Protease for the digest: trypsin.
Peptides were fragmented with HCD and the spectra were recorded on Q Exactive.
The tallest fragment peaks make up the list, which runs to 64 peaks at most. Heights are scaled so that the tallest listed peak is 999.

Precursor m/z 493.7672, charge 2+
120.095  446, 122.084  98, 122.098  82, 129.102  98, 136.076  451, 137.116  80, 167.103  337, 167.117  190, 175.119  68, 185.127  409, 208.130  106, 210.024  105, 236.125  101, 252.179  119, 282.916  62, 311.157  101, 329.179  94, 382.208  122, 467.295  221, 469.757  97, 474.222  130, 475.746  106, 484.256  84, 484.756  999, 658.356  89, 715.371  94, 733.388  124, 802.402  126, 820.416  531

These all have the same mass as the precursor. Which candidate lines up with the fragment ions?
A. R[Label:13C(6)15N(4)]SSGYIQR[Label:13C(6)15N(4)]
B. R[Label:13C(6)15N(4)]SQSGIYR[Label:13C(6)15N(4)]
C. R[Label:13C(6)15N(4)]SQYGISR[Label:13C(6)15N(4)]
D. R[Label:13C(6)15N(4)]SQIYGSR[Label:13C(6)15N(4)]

The answer is D, R[Label:13C(6)15N(4)]SQIYGSR[Label:13C(6)15N(4)].

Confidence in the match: 99%
Marked peaks: imm Y 136.076, y(1)-H2O 167.117, y(1) 185.127, y(3) 329.179, b(3) 382.208, precursor-H2O 2+ 484.756, b(5) 658.356, b(6) 715.371, y(6) 733.388, b(7) 802.402, y(7) 820.416